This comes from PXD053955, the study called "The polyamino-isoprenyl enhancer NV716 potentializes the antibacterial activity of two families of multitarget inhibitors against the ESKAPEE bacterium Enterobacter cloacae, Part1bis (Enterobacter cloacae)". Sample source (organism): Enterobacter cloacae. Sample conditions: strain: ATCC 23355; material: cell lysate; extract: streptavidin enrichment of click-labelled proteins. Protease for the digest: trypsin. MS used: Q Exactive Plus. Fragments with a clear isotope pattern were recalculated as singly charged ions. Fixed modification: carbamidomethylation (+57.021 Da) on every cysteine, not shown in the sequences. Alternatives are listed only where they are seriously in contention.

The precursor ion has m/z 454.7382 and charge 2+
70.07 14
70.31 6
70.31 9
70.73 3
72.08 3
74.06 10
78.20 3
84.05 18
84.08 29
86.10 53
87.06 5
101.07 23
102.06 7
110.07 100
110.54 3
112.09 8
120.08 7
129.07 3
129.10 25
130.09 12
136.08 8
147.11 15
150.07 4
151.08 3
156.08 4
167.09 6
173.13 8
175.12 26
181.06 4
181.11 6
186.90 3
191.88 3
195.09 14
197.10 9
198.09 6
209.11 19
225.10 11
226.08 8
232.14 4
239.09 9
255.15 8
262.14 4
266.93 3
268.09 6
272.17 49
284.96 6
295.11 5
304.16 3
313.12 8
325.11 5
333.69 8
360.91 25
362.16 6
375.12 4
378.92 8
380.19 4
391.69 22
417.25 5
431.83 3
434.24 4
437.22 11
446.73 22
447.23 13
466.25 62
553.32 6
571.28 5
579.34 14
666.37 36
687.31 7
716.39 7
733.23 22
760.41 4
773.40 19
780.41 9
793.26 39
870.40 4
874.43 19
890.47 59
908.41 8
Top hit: QNSLGHPR 99%
Formula: C37H61N15O12; Theoretical neutral mass: 907.4624 Da; Bonds covered: 6 of 7; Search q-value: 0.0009; Protein: Ribonuclease P protein component (rnpA, A0A7H8UBD4); Protein positions: 39-46; Measured neutral mass: 907.462 Da; Residues the ladder does not order: G5-H6
Explained peaks:
175.12 y1
272.17 y2
466.25 y4
579.34 y5
666.37 y6
333.69 y6++
780.41 y7
255.15 y2-NH3
225.10 b2-H2O
226.08 b2-NH3
313.12 b3-NH3
101.07 a1
167.09 internal-GH-CO
195.09 internal-GH
70.07 immonium P
84.05 immonium Q-NH3
86.10 immonium L/I
87.06 immonium N
110.07 immonium H
112.09 immonium R-NH3